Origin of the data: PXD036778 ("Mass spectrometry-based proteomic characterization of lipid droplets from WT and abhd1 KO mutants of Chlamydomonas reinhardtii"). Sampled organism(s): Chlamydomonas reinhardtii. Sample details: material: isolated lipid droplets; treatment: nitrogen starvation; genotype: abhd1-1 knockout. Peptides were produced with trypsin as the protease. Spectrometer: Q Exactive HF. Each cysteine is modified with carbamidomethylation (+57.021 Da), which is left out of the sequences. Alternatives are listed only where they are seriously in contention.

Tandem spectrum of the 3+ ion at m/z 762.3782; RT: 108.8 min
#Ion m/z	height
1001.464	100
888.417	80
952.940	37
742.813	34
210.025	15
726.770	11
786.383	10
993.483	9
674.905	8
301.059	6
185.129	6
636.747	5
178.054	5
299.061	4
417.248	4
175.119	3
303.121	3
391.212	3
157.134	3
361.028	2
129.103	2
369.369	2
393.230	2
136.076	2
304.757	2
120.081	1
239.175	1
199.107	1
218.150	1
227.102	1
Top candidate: IAVPEGFSYELYNRNDIER, probability 90%
Modified residues: none
Mass error: +0.2 ppm
Explained intensity: 69%
Bond coverage: 7 of 18
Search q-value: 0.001
Species: Chlamydomonas reinhardtii
Stretches of unproven order: I1-A2, G6-F7, S8-D16, I17-E18
Peak labels:
immonium F: 120.081
immonium Y: 136.076
a_2: 157.134
y_1: 175.119
b_2: 185.129
int PE-CO: 199.107
int PE: 227.102
y_3: 417.248
y_12(2+): 786.383
y_14(2+): 888.417
y_15(2+): 952.940
y_16(2+): 1001.464